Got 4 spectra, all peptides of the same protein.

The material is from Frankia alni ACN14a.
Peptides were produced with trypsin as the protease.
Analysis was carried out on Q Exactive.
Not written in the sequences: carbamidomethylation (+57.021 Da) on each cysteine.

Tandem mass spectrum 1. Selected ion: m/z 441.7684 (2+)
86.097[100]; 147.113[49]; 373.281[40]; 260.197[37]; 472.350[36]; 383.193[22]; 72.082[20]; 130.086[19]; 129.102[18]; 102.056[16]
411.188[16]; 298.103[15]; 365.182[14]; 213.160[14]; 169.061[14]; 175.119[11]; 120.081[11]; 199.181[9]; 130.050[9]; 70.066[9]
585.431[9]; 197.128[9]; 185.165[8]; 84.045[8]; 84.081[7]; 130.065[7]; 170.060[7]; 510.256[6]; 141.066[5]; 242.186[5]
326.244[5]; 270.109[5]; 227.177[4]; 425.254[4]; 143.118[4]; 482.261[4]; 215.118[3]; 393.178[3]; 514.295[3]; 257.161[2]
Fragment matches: immonium V (72.082), a1+ (84.045), immonium K-NH3 (84.081), immonium L/I (86.097), immonium E (102.056), y1-H2O+ (129.102), y1-NH3+ (130.086), a2+ (141.066), y1+ (147.113), b2+ (169.061), int(IV-CO) (185.165), int(LL-CO) (199.181), int(IV) (213.160), int(LL) (227.177), y2-H2O+ (242.186), y2+ (260.197), a3+ (270.109), b3+ (298.103), int(IVL) (326.244), y3+ (373.281), a4+ (383.193), b4-H2O+ (393.178), b4+ (411.188), y4+ (472.350), a5+ (482.261), b5+ (510.256), y5+ (585.431)
Matches:
1. (pyro)-QGEIVLLK | 0.99

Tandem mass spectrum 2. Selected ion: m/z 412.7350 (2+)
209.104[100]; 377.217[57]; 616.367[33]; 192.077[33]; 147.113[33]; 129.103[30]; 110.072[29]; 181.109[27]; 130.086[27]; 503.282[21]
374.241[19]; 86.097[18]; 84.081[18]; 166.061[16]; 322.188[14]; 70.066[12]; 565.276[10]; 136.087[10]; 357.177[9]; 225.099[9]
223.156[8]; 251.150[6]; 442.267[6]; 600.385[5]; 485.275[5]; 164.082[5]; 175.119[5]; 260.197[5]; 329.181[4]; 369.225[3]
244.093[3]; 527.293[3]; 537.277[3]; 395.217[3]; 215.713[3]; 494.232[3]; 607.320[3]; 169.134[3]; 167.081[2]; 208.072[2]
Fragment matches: immonium K-NH3 (84.081), immonium L/I (86.097), immonium H (110.072), y1-H2O+ (129.103), y1-NH3+ (130.086), y1+ (147.113), a2+ (181.109), b2+ (209.104), int(HI-CO) (223.156), int(EGG) (244.093), int(HI) (251.150), y2+ (260.197), b3+ (322.188), int(IEGG) (357.177), y4+ (374.241), y7++ (377.217), y5-H2O+ (485.275), y5+ (503.282), a6+ (537.277), b6+ (565.276), y6+ (616.367)
Matches:
1. AHIEGGLK | 0.99

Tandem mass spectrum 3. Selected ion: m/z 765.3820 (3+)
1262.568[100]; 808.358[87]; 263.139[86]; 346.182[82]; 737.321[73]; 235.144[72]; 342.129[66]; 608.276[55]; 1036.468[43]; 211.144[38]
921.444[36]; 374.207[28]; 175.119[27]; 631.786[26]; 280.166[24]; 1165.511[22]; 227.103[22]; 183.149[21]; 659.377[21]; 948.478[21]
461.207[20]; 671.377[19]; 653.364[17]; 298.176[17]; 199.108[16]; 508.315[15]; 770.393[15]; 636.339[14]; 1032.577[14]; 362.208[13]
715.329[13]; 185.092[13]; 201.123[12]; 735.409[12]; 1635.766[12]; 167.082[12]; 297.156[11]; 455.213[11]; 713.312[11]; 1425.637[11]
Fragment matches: int(PS-H2O) (167.082), y1+ (175.119), int(LP-CO) (183.149), int(PS) (185.092), int(PE-CO) (199.108), int(SL) (201.123), int(LP) (211.144), int(PE) (227.103), a2+ (235.144), b2+ (263.139), int(PSL-H2O) (280.166), int(PSL) (298.176), int(PED) (342.129), y3+ (346.182), b3+ (362.208), int(PLY) (374.207), int(PEDL) (455.213), y4+ (461.207), int(PSLPL) (508.315), y5+ (608.276), y11++ (631.786), b6+ (659.377), int(PSLPLY) (671.377), y12++ (713.312), int(PLYPED) (715.329), y6+ (737.321), y7+ (808.358), y8+ (921.444), b9+ (1032.577), y9+ (1036.468), y10+ (1165.511), y11+ (1262.568), y12+ (1425.637), y14+ (1635.766)
Matches:
1. YVVPSLPLYPEDLAEFDGNR | 0.99

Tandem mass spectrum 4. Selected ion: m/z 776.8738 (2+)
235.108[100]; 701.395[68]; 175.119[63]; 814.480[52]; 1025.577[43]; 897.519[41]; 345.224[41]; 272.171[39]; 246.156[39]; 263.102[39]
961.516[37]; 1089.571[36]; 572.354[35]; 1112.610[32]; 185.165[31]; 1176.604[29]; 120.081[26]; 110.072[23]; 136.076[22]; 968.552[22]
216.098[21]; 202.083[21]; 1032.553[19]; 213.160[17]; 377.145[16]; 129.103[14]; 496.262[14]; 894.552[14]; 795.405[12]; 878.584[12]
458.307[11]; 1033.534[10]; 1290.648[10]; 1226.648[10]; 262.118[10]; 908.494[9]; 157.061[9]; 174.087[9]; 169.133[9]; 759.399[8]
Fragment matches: immonium F (120.081), int(NS-CO) (174.087), y1+ (175.119), int(IV-CO) (185.165), int(NS) (202.083), int(IV) (213.160), int(SGA) (216.098), a2+ (235.108), y2+ (246.156), int(FN) (262.118), b2+ (263.102), y3+ (345.224), b3+ (377.145), y4+ (458.307), y5+ (572.354), y6+ (701.395), y7+ (814.480), y8-CH4SO+ (897.519), y8+ (961.516), y9-CH4SO+ (968.552), y10-CH4SO+ (1025.577), y9+ (1032.553), y10+ (1089.571), y11-CH4SO+ (1112.610), y11+ (1176.604), y12-CH4SO+ (1226.648), y12+ (1290.648)
Matches:
1. DFNSGAM(ox)IENIVAR | 0.99

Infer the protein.
Proteasome-associated ATPase (arc, Q0RLU1).

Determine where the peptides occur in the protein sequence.
QGEIVLLK (168-175), YVVPSLPLYPEDLAEFDGNR (443-462), DFNSGAMIENIVAR (503-516), AHIEGGLK (524-531).

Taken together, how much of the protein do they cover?
8%, that is 50 of 601 residues.